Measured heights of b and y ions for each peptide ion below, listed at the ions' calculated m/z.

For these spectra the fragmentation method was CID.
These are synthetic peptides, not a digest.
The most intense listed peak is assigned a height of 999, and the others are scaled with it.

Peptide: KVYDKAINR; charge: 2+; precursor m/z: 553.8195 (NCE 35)
175.119/50 y1
228.171/59 b2
289.162/90 y2
301.193/34 y5 2+
353.200/13 b6 2+
358.706/32 y6 2+
391.234/57 b3
402.246/148 y3
409.742/10 b7 2+
440.238/512 y7 2+
473.283/414 y4
489.772/943 y8 2+
506.261/604 b4
601.378/999 y5
634.356/150 b5
705.393/43 b6
716.405/271 y6
818.477/52 b7
879.468/867 y7
932.520/59 b8
978.537/230 y8

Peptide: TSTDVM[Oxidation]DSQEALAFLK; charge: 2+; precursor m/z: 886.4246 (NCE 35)
260.197/63 y2
290.135/2 b3
405.162/71 b4
407.265/380 y3
460.266/11 y8 2+
478.302/533 y4
503.782/3 y9 2+
504.230/141 b5
561.295/6 y10 2+
591.386/251 y5
634.813/56 y11 2+
651.265/77 b6
662.424/210 y6
684.347/109 y12 2+
741.861/22 y13 2+
766.292/150 b7
791.466/210 y7
792.385/469 y14 2+
835.901/57 y15 2+
853.324/37 b8
919.525/185 y8
981.383/49 b9
1006.557/372 y9
1110.426/67 b10
1121.584/586 y10
1181.463/76 b11
1268.619/999 y11
1294.547/171 b12
1365.584/213 b13
1367.688/172 y12
1482.714/120 y13
1512.652/130 b14
1583.762/19 y14
1625.736/72 b15

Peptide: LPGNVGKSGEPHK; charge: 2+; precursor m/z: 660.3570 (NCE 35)
211.144/38 b2
268.166/33 b3
284.172/38 y2
333.700/6 b7 2+
381.224/436 y3
382.208/142 b4
420.222/25 y8 2+
470.248/41 b10 2+
481.277/201 b5
510.267/81 y4
518.775/17 b11 2+
526.778/107 y10 2+
538.298/103 b6
555.289/280 y11 2+
567.289/156 y5
587.304/713 b12 2+
603.815/999 y12 2+
654.321/160 y6
666.393/203 b7
753.425/29 b8
782.416/131 y7
810.447/110 b9
839.437/649 y8
938.505/91 y9
939.489/961 b10
1036.542/50 b11
1052.548/69 y10
1109.570/99 y11
1173.601/119 b12
1206.623/6 y12

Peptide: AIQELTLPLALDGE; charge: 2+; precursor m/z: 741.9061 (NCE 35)
313.187/9 b3
320.109/25 y3
433.193/28 y4
442.230/43 b4
504.230/50 y5
555.314/125 b5
617.314/6 y6
656.361/342 b6
714.367/999 y7
769.445/349 b7
827.451/507 y8
866.498/5 b8
928.499/235 y9
979.582/46 b9
1041.583/61 y10
1050.619/50 b10
1163.703/62 b11
1170.625/10 y11
1278.730/18 b12
1298.684/1 y12
1335.752/4 b13

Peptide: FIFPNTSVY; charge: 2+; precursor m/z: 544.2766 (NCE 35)
182.081/748 y1
261.160/97 b2
281.150/61 y2
368.182/99 y3
408.228/232 b3
469.229/120 y4
505.281/179 b4
583.272/38 y5
619.324/53 b5
680.325/208 y6
720.372/122 b6
807.404/158 b7
827.393/68 y7
906.472/999 b8
940.477/1 y8

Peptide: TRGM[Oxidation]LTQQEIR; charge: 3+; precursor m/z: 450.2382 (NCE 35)
158.092/5 b3 2+
175.119/89 y1
209.126/1 y3 2+
231.610/10 b4 2+
258.156/24 b2
273.156/65 y4 2+
288.152/397 b5 2+
288.203/397 y2
337.185/189 y5 2+
338.676/999 b6 2+
387.709/105 y6 2+
402.705/576 b7 2+
417.246/393 y3
444.251/933 y7 2+
462.213/62 b4
466.735/145 b8 2+
531.256/205 b9 2+
545.304/813 y4
546.279/265 y9 2+
575.297/137 b5
587.798/140 b10 2+
624.330/4 y10 2+
673.363/700 y5
676.345/135 b6
774.410/38 y6
804.403/41 b7
887.495/1 y7
932.462/1 b8
1034.530/1 y8
1061.504/4 b9

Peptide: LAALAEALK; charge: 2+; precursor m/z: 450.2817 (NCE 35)
147.113/20 y1
185.128/328 b2
256.166/152 b3
260.197/16 y2
266.160/1 y5 2+
331.234/21 y3
358.221/49 y7 2+
369.250/120 b4
393.740/8 y8 2+
440.287/53 b5
460.277/70 y4
531.314/339 y5
569.329/14 b6
640.366/20 b7
644.398/210 y6
715.435/999 y7
753.451/56 b8
786.472/96 y8

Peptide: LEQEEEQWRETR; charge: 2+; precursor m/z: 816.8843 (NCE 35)
243.134/27 b2
276.167/600 y2
371.193/63 b3
405.209/159 y3
438.228/75 y6 2+
500.235/59 b4
502.749/199 y7 2+
561.310/39 y4
567.270/318 y8 2+
629.278/51 b5
631.792/41 y9 2+
679.305/126 b10 2+
695.821/999 y10 2+
747.390/63 y5
758.320/56 b6
760.342/57 y11 2+
875.448/204 y6
886.379/30 b7
1004.491/96 y7
1072.458/39 b8
1133.533/28 y8
1228.559/195 b9
1262.576/9 y9
1357.602/812 b10
1390.635/4 y10
1458.650/113 b11
1519.677/1 y11

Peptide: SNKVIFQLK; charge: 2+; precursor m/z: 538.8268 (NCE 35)
202.082/48 b2
215.126/1 b4 2+
260.197/130 y2
268.166/1 y4 2+
324.708/5 y5 2+
330.177/166 b3
374.242/2 y6 2+
388.255/60 y3
409.232/8 b7 2+
429.246/471 b4
438.289/276 y7 2+
495.311/82 y8 2+
535.324/22 y4
648.408/988 y5
689.398/63 b6
747.476/999 y6
817.457/71 b7
875.571/170 y7
930.541/78 b8
989.614/1 y8

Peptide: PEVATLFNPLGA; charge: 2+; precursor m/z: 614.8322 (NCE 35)
227.103/11 b2
260.160/11 y3
326.171/30 b3
357.213/190 y4
397.208/44 b4
471.256/929 y5
498.256/135 b5
731.409/172 y7
758.408/999 b7
832.456/55 y8
872.451/190 b8
903.493/28 y9
969.504/4 b9
1002.562/2 y10
1082.588/53 b10
1139.609/1 b11

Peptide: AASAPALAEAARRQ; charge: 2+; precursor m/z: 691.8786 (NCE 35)
230.114/44 b3
301.151/37 b4
303.178/61 y2
398.203/26 b5
401.220/9 y7 2+
457.762/73 y8 2+
459.279/14 y3
469.241/177 b6
493.281/137 y9 2+
530.316/26 y4
540.793/44 b12 2+
541.807/489 y10 2+
577.325/215 y11 2+
582.325/147 b7
601.353/440 y5
618.844/999 b13 2+
620.841/275 y12 2+
653.362/31 b8
656.360/177 y13 2+
730.395/44 y6
782.404/54 b9
801.433/74 y7
853.441/14 b10
914.517/35 y8
924.479/14 b11
985.554/23 y9
1080.580/122 b12
1082.607/115 y10
1153.644/9 y11
1236.681/90 b13
1240.676/4 y12

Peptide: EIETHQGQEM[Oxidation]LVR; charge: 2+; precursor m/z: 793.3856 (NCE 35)
243.134/7 b2
274.187/51 y2
372.177/24 b3
387.271/83 y3
396.208/5 y6 2+
398.185/11 b7 2+
462.215/10 b8 2+
473.224/22 b4
534.307/134 y4
557.277/397 y9 2+
600.253/40 b10 2+
607.801/726 y10 2+
610.283/224 b5
656.796/15 b11 2+
663.349/416 y5
672.322/339 y11 2+
706.330/17 b12 2+
738.342/428 b6
795.363/2 b7
848.429/999 y7
923.422/110 b8
976.488/644 y8
1052.464/105 b9
1113.547/230 y9
1199.500/38 b10
1214.595/110 y10
1312.584/41 b11
1343.637/38 y11
1411.652/172 b12
1456.721/2 y12

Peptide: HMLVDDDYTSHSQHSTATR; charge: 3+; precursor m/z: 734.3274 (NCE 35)
241.133/30 b4 2+
269.107/360 b2
276.167/16 y2
298.647/12 b5 2+
336.675/10 y6 2+
347.204/23 y3
382.191/92 b3
400.704/3 y7 2+
444.220/24 y8 2+
448.251/59 y4
481.259/117 b4
495.205/13 b8 2+
512.750/87 y9 2+
535.283/153 y5
545.729/22 b9 2+
556.266/95 y10 2+
589.245/5 b10 2+
596.286/110 b5
606.789/70 y11 2+
672.342/180 y6
701.291/74 b12 2+
711.313/113 b6
745.835/263 y13 2+
765.320/37 b13 2+
800.401/94 y7
826.340/189 b7
833.849/56 b14 2+
860.862/539 y15 2+
877.365/5 b15 2+
887.433/274 y8
910.396/999 y16 2+
989.403/37 b8
1013.932/7 b18 2+
1024.492/136 y9
1090.451/19 b9
1111.524/56 y10
1177.483/45 b10
1212.572/26 y11
1314.542/13 b11
1375.635/17 y12
1490.662/3 y13
1529.633/13 b13